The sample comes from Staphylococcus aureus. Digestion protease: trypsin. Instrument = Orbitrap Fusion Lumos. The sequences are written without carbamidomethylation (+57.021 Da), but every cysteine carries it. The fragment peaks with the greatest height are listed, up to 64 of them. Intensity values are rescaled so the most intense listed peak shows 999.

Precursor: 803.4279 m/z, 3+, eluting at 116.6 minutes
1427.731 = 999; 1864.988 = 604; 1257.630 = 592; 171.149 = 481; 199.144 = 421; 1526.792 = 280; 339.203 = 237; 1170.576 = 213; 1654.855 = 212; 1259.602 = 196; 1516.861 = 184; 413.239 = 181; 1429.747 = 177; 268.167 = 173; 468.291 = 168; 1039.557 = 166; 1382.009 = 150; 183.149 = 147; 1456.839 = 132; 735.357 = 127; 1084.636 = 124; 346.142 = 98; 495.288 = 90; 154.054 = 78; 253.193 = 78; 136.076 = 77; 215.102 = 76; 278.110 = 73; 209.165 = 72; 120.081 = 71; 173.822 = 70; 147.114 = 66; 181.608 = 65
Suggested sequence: VVVDMPIGAVGISMTQDLNHALK
Reliability: 0.99
Modifications: none
Formula: C105H178N28O32S2
Theoretical neutral mass: 2407.2603 Da
Precursor error: +0.6 ppm
Explained intensity: 74%
Cleavages seen: 11 of 22
Neutral mass: 2407.262 Da
Marked peaks: {"y1": 147.11, "a2": 171.15, "b2": 199.14, "int(VD)": 215.10, "int(PIG)": 268.17, "int(PIGA)": 339.20, "int(VDM)": 346.14, "b4": 413.24, "y4": 468.29, "int(PIGAVG)": 495.29, "y9": 1039.56, "y10": 1170.58, "y11": 1257.63, "y13": 1427.73, "y14": 1526.79, "y16": 1654.86, "y18": 1864.99}